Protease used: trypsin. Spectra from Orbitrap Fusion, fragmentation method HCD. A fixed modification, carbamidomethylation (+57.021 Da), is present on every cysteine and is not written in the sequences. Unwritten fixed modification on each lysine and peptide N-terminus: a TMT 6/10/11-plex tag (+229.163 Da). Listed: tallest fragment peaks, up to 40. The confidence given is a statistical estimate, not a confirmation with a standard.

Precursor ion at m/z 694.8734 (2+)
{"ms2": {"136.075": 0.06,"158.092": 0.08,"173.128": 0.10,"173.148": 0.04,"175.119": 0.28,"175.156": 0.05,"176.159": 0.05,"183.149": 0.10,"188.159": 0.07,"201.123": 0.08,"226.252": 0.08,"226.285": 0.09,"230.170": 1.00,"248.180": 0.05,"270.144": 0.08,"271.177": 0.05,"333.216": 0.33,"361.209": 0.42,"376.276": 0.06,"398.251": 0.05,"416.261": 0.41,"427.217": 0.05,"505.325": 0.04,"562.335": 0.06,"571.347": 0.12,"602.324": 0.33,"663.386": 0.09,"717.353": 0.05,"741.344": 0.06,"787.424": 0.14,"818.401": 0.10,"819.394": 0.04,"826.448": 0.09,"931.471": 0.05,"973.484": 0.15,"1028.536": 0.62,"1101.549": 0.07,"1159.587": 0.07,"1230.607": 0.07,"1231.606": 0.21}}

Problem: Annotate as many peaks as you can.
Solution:
175.119,y1
416.261,y3
602.324,y5
717.353,y6
818.401,y7
1028.536,y9
361.209,b1
571.347,b3
787.424,b5
973.484,b7
1101.549,b8
158.092,y1-NH3
271.177,y2-NH3
398.251,y3-H2O
333.216,a1
427.217,int PITD
230.170,cleaved tag

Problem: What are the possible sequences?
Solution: MPITDADQIR, probability 99%

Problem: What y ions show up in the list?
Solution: y1, y3, y5, y6, y7 and y9.

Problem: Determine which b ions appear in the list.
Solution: b1, b3, b5, b7 and b8.